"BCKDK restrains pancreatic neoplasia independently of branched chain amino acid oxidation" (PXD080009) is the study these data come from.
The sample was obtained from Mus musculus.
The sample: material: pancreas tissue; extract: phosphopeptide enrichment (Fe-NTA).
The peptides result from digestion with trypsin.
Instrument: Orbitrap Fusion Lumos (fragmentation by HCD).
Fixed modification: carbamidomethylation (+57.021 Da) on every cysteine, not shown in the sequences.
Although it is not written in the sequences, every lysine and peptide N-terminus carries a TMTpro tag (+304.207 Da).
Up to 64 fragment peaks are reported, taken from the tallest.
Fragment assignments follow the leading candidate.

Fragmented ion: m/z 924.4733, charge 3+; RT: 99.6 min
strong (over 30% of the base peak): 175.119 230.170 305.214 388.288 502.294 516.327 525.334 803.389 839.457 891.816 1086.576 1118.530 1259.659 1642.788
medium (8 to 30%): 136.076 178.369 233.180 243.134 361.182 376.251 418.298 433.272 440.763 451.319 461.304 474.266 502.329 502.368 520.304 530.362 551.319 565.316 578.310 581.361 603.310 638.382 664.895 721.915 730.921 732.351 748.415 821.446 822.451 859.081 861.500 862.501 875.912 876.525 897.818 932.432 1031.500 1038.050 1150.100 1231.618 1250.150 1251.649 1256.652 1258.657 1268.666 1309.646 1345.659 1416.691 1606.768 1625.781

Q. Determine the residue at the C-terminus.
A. Arginine [R].

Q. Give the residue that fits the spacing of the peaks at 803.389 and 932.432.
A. Gap: 129.043 | Match: glutamate (E) | Residue mass: 129.043

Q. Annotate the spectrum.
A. 502.294 b(3)-H3PO4; 1642.788 y(15); 305.214 cleaved tag; 891.816 p-H3PO4³⁺; 1086.576 y(17)²⁺; 803.389 y(7); 175.119 y(1); 1118.530 y(10); 516.327 b(5)-H3PO4²⁺; 565.316 b(5)²⁺; 376.251 b(1); 474.266 y(4); 603.310 y(5); 932.432 y(8); 433.272 b(2); 1345.659 y(12); 1231.618 y(11); 721.915 b(9)-H3PO4²⁺; 1416.691 y(13); 361.182 y(3); 530.362 int. PK; 1038.050 y(16)²⁺; 1031.500 y(9); 502.368 int. PK-CO; 243.134 int. EI; 664.895 b(8)-H3PO4²⁺; 732.351 y(6)

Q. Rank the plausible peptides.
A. AGS[Phospho]PKPEANLSVEAEEIGER
Probability: 99%

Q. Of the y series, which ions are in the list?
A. y1, y3, y4, y5, y6, y7, y8, y9, y10, y11, y12, y13, y15, y16 and y17.

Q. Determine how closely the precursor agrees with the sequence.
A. Error -2.0 ppm vs. calculated m/z 924.4751.

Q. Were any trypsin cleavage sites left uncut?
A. It has none.

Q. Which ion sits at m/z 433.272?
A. It is b(2) at m/z 433.272: the first 2 residues (AG), charge 1+.